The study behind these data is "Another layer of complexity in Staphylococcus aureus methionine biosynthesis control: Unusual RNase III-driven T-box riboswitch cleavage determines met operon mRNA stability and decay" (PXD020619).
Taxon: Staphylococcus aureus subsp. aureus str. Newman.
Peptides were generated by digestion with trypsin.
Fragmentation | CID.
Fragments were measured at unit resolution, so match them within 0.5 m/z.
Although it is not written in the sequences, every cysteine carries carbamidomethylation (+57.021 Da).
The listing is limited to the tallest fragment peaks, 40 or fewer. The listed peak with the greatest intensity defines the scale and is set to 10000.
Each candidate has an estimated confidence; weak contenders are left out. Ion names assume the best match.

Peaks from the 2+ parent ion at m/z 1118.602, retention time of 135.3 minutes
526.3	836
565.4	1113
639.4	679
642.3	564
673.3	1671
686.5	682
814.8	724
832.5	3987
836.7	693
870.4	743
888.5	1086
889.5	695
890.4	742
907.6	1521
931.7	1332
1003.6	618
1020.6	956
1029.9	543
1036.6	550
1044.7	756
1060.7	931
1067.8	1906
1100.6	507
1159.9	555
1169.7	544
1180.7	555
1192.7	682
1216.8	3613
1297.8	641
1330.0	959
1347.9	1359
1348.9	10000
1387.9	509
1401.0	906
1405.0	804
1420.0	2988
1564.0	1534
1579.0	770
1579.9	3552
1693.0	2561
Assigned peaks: 1067.8 is y10, 1180.7 is y11 +I, 1348.9 is y13 +PA, 1420.0 is y14 +A, 1579.9 is y15 +C, 1693.0 is y16 +I, 888.5 is b8, 1169.7 is b11 +PAI, 1297.8 is b12 +Q, 526.3 is b5-H2O, 639.4 is b6-H2O, 870.4 is b8-H2O, 1579.0 is b15-H2O, 889.5 is b8+i
First choice: EVESVICAPAIQLDALTTAVK[+8.0142] - 0.90
Modified residues: a heavy SILAC label on K21
Molecular formula: C91[13C]6H166N22[15N]2O33S
Monoisotopic mass: 2235.1912 Da
Share of listed intensity explained: 49%
Bond coverage: 7 of 20
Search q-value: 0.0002
Organism: Staphylococcus aureus
Neutral mass: 2235.189 Da
Stretches of unproven order: E1-V5, P9-A10, L13-K21